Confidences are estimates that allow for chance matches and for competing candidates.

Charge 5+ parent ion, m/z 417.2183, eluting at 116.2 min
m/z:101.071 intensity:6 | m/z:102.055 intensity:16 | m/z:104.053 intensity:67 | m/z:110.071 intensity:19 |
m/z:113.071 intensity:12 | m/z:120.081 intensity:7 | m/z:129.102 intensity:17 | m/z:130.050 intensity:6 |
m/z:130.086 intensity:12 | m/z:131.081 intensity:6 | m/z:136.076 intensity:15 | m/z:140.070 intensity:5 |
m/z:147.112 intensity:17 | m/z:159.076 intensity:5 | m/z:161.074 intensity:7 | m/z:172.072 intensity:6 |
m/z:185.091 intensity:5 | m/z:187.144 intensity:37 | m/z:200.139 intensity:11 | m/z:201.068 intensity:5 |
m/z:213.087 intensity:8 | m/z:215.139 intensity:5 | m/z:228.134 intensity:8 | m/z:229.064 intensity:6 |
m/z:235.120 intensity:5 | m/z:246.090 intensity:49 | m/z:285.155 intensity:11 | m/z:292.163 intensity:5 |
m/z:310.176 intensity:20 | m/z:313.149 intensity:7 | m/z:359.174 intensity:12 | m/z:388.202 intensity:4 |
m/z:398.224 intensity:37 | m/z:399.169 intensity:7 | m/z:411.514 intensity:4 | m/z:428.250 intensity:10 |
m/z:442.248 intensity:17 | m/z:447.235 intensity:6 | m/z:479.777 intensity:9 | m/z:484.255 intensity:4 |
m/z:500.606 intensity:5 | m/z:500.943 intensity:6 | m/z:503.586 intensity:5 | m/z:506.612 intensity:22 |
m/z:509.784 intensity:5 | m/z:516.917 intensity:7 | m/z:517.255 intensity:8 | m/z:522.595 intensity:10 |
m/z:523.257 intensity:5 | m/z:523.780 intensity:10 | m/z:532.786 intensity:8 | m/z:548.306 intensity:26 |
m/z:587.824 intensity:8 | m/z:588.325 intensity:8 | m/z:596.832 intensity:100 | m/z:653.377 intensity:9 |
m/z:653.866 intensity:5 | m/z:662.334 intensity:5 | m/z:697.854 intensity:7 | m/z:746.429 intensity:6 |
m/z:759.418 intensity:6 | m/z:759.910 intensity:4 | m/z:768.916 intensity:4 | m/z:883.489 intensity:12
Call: MNIGMETLPHERLLHYK (confidence 99%)
PTMs: none; Theoretical neutral mass: 2081.0550 Da; Precursor error: +0.0 ppm; Precursor neutral mass: 2081.055 Da
Annotation: 102.055 immonium E, 104.053 immonium M, 110.071 immonium H, 129.102 y1-H2O, 130.086 y1-NH3, 136.076 immonium Y, 147.112 y1, 187.144 int. TL-CO, 200.139 int. NI-CO, 215.139 int. TL, 228.134 int. NI, 229.064 b2-NH3, 235.120 int. PH, 246.090 b2, 285.155 int. NIG, 292.163 y2-H2O, 310.176 y2, 359.174 b3, 398.224 y9^3, 399.169 b4-NH3, 447.235 y3, 479.777 y7^2, 548.306 y8^2, 587.824 y9-H2O^2, 588.325 y9-NH3^2, 596.832 y9^2, 653.377 y10^2, 746.429 int. PHERLL, 759.418 y12-H2O^2, 759.910 y12-NH3^2

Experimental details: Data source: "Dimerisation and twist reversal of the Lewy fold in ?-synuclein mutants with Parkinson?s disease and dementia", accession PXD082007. The sample was taken from Homo sapiens. Sample details: material: brain; extract: sarkosyl-insoluble fraction; clinical group: Parkinson's disease; method: label-free LC-MS/MS, Q Exactive Plus. The proteins underwent trypsin digestion. Fragmentation used: HCD.